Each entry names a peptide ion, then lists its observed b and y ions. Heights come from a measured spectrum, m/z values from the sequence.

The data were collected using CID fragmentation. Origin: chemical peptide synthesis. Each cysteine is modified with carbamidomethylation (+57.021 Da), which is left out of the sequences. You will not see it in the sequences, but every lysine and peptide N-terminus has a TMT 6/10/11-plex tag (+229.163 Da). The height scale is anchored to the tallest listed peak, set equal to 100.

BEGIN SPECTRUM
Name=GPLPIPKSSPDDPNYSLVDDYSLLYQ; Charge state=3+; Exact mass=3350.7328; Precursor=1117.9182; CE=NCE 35
m/z | 相対強度 | 帰属
:--- | :--- | :---
1521.807 | 100.0 | b24++
1168.649 | 65.0 | b18++
1465.265 | 56.0 | b23++
1019.057 | 50.0 | b15++
1323.145 | 39.0 | y21++
1365.207 | 32.0 | b21++
1603.339 | 31.0 | b25++
707.465 | 27.0 | b5
1062.573 | 26.0 | b16++
831.977 | 24.0 | b12++
1408.723 | 16.0 | b22++
1016.457 | 15.0 | y8
668.424 | 13.0 | b9++
1283.676 | 13.0 | b20++
624.908 | 12.0 | b8++
937.525 | 10.0 | b14++
581.392 | 9.0 | b7++
774.464 | 8.0 | b11++
1315.642 | 8.0 | y11
1428.213 | 8.0 | y23++
901.430 | 7.0 | y7
423.224 | 6.0 | y3
1226.162 | 6.0 | b19++
623.340 | 5.0 | y5
497.328 | 4.0 | b3
786.403 | 4.0 | y6
1228.610 | 4.0 | y10
880.503 | 3.0 | b13++
1119.115 | 3.0 | b17++
536.308 | 2.0 | y4
594.381 | 2.0 | b4
804.518 | 2.0 | b6
1161.776 | 2.0 | b7
1274.618 | 2.0 | y20++
1335.840 | 2.0 | b9
1533.281 | 2.0 | y25++
1547.920 | 2.0 | b11
1662.947 | 2.0 | b12
1689.801 | 2.0 | y14
716.950 | 1.0 | b10++
1379.687 | 1.0 | y22++
1478.705 | 1.0 | y12
END SPECTRUM

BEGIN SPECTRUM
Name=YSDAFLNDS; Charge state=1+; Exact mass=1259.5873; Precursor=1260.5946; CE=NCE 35
m/z | 相対強度 | 帰属
:--- | :--- | :---
1155.552 | 100.0 | b8
595.272 | 51.0 | y5
813.398 | 32.0 | b5
926.482 | 28.0 | b6
1040.525 | 21.0 | b7
666.309 | 16.0 | y6
393.234 | 3.0 | b1
480.266 | 3.0 | b2
END SPECTRUM

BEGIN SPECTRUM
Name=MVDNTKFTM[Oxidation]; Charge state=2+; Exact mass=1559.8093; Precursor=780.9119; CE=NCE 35
m/z | 相対強度 | 帰属
:--- | :--- | :---
575.306 | 100.0 | b3
698.389 | 69.0 | b8++
986.518 | 47.0 | y6
647.865 | 40.0 | b7++
574.331 | 28.0 | b6++
689.349 | 20.0 | b4
361.211 | 14.0 | b1
460.279 | 12.0 | b2
1101.545 | 10.0 | y7
1200.613 | 9.0 | y8
790.397 | 5.0 | b5
436.741 | 3.0 | y5++
872.475 | 3.0 | y5
1147.655 | 3.0 | b6
1294.723 | 2.0 | b7
END SPECTRUM

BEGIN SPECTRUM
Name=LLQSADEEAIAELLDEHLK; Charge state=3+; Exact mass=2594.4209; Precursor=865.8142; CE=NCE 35
m/z | 相対強度 | 帰属
:--- | :--- | :---
1186.615 | 100.0 | b9
489.360 | 92.6 | y2
983.572 | 90.0 | y6
626.419 | 88.8 | y3
1054.042 | 86.3 | b17++
376.276 | 85.0 | y1
584.397 | 60.0 | b3
755.461 | 58.8 | y4
1096.656 | 53.8 | y7
742.466 | 48.7 | b5
1299.699 | 46.3 | b10
1110.583 | 41.3 | b18++
1296.736 | 40.0 | y9
857.493 | 32.5 | b6
1115.578 | 32.5 | b8
548.832 | 31.3 | y7++
1225.699 | 27.5 | y8
870.488 | 23.7 | y5
986.536 | 23.7 | b7
648.872 | 21.3 | y9++
313.713 | 20.0 | y3++
456.338 | 20.0 | b2
1370.736 | 18.8 | b11
1499.779 | 17.5 | b12
378.234 | 15.0 | y4++
671.429 | 15.0 | b4
1127.094 | 15.0 | y18++
343.254 | 13.8 | b1
492.290 | 13.8 | y6++
1006.523 | 13.8 | y16++
705.414 | 12.5 | y10++
1840.974 | 12.5 | b15
435.748 | 10.0 | y5++
1612.863 | 10.0 | b13
1970.017 | 10.0 | b16
613.353 | 8.8 | y8++
740.932 | 7.5 | y11++
1070.552 | 7.5 | y17++
963.007 | 6.2 | y15++
805.454 | 5.0 | y12++
927.488 | 5.0 | y14++
1409.820 | 5.0 | y10
1725.947 | 5.0 | b14
245.184 | 2.5 | y2++
1480.857 | 2.5 | y11
869.975 | 1.3 | y13++
END SPECTRUM

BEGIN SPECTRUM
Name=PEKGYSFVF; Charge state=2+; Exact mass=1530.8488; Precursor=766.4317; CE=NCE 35
m/z | 相対強度 | 帰属
:--- | :--- | :---
683.892 | 100.0 | b8++
634.358 | 64.0 | b7++
560.824 | 22.0 | b6++
517.308 | 12.0 | b5++
456.266 | 5.0 | b2
1076.598 | 5.0 | y7
435.776 | 3.0 | b4++
813.523 | 2.0 | b3
1033.608 | 2.0 | b5
1120.640 | 2.0 | b6
662.318 | 1.0 | y5
1267.709 | 1.0 | b7
END SPECTRUM

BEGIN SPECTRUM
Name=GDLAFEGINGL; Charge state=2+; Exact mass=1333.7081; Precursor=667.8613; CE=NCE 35
m/z | 相対強度 | 帰属
:--- | :--- | :---
416.250 | 100.0 | y4
602.314 | 53.0 | y6
473.272 | 47.0 | y5
1032.556 | 32.0 | b8
515.303 | 26.0 | b3
862.451 | 25.0 | b6
733.408 | 24.0 | b5
919.472 | 19.0 | b7
586.340 | 15.0 | b4
303.166 | 8.0 | y3
749.383 | 6.0 | y7
820.420 | 2.0 | y8
1146.599 | 2.0 | b9
1048.531 | 1.0 | y10
1203.621 | 1.0 | b10
END SPECTRUM

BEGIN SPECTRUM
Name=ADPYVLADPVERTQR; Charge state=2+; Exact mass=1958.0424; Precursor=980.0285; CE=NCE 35
m/z | 相対強度 | 帰属
:--- | :--- | :---
772.415 | 100.0 | y13++
885.490 | 44.0 | y7
1074.567 | 41.0 | b8
416.234 | 11.0 | b2
1543.823 | 6.0 | y13
443.249 | 5.0 | y7++
775.419 | 3.0 | b5
560.326 | 2.0 | y4
888.503 | 2.0 | b6
959.540 | 2.0 | b7
829.928 | 1.0 | y14++
892.973 | 1.0 | b14++
1399.731 | 1.0 | b11
END SPECTRUM

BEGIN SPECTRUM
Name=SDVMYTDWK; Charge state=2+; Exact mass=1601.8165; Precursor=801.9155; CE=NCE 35
m/z | 相対強度 | 帰属
:--- | :--- | :---
562.355 | 100.0 | y2
1041.476 | 83.0 | b7
432.229 | 36.0 | b2
662.338 | 20.0 | b4
1171.602 | 18.0 | y7
531.298 | 16.0 | b3
1072.533 | 14.0 | y6
941.493 | 13.0 | y5
778.430 | 11.0 | y4
825.401 | 10.0 | b5
376.276 | 8.0 | y1
677.382 | 6.0 | y3
926.449 | 5.0 | b6
317.202 | 3.0 | b1
1227.555 | 3.0 | b8
1286.629 | 3.0 | y8
END SPECTRUM

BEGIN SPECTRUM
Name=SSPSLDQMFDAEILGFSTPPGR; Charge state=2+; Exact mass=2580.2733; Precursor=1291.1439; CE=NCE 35
m/z | 相対強度 | 帰属
:--- | :--- | :---
1244.663 | 100.0 | y12
816.430 | 80.0 | b6
1337.625 | 70.0 | b10
1765.858 | 34.0 | y16
818.416 | 27.0 | y8
931.500 | 21.0 | y9
1044.584 | 21.0 | y10
1537.704 | 18.0 | b12
1506.759 | 16.0 | y14
1075.529 | 14.0 | b8
426.246 | 13.0 | y4
944.489 | 13.0 | b7
1359.690 | 12.0 | y13
1637.799 | 12.0 | y15
1650.788 | 12.0 | b13
1763.872 | 12.0 | b14
1222.598 | 11.0 | b9
701.403 | 9.0 | b5
1173.626 | 9.0 | y11
1880.885 | 8.0 | y17
404.234 | 7.0 | b2
614.326 | 7.0 | y6
588.319 | 6.0 | b4
761.394 | 6.0 | y7
819.403 | 6.0 | y15++
1408.662 | 5.0 | b11
1967.962 | 5.0 | b16
527.294 | 3.0 | y5
1820.894 | 3.0 | b15
1993.969 | 2.0 | y18
587.317 | 1.0 | y11++
END SPECTRUM

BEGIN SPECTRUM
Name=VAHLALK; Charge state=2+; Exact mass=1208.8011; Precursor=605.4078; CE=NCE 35
m/z | 相対強度 | 帰属
:--- | :--- | :---
560.397 | 100.0 | y3
376.276 | 78.0 | y1
881.577 | 74.0 | y6
673.481 | 61.0 | y4
537.335 | 59.0 | b3
810.540 | 54.0 | y5
650.419 | 50.0 | b4
489.360 | 46.0 | y2
400.276 | 41.0 | b2
329.239 | 40.0 | b1
721.456 | 33.0 | b5
834.540 | 32.0 | b6
441.292 | 3.0 | y6++
337.244 | 1.0 | y4++
END SPECTRUM

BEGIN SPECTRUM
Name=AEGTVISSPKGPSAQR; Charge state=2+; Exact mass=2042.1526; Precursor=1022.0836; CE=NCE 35
m/z | 相対強度 | 帰属
:--- | :--- | :---
974.536 | 100.0 | b8
1243.696 | 100.0 | y10
1069.632 | 90.9 | y8
687.387 | 81.8 | b5
800.472 | 72.7 | b6
1356.780 | 72.7 | y11
1613.917 | 54.5 | y14
588.319 | 45.5 | b4
615.321 | 45.5 | y6
807.462 | 45.5 | y14++
887.504 | 45.5 | b7
935.028 | 45.5 | b15++
1156.664 | 45.5 | y9
1455.848 | 36.4 | y12
430.250 | 27.3 | b2
487.271 | 27.3 | b3
871.984 | 27.3 | y15++
972.579 | 27.3 | y7
1428.846 | 27.3 | b10
1869.048 | 27.3 | b15
558.299 | 18.2 | y5
728.428 | 18.2 | y12++
743.438 | 18.2 | b11++
835.480 | 18.2 | b13++
870.998 | 18.2 | b14++
1742.960 | 18.2 | y15
778.952 | 9.1 | y13++
1071.588 | 9.1 | b9
END SPECTRUM

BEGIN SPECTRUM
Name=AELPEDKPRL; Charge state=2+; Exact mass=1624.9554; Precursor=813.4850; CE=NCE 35
m/z | 相対強度 | 帰属
:--- | :--- | :---
742.514 | 100.0 | y4
884.456 | 94.7 | b6
747.938 | 31.6 | b9++
1083.636 | 31.6 | y7
430.250 | 29.0 | b2
543.334 | 29.0 | b3
769.429 | 21.1 | b5
598.864 | 10.5 | y8++
857.541 | 10.5 | y5
1196.720 | 10.5 | y8
663.385 | 7.9 | y9++
301.207 | 5.3 | b1
542.322 | 5.3 | y7++
669.887 | 5.3 | b8++
1325.763 | 5.3 | y9
385.256 | 2.6 | y3
621.361 | 2.6 | b7++
640.387 | 2.6 | b4
1241.714 | 2.6 | b7
END SPECTRUM

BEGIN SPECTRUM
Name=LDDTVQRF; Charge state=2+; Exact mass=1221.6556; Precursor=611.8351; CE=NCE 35
m/z | 相対強度 | 帰属
:--- | :--- | :---
573.308 | 100.0 | b3
650.362 | 91.0 | y5
529.296 | 82.0 | b7++
458.281 | 44.0 | b2
765.389 | 36.0 | y6
773.424 | 27.0 | b5
901.483 | 16.0 | b6
674.356 | 13.0 | b4
880.416 | 13.0 | y7
343.254 | 7.0 | b1
450.246 | 4.0 | y3
549.314 | 4.0 | y4
322.187 | 3.0 | y2
END SPECTRUM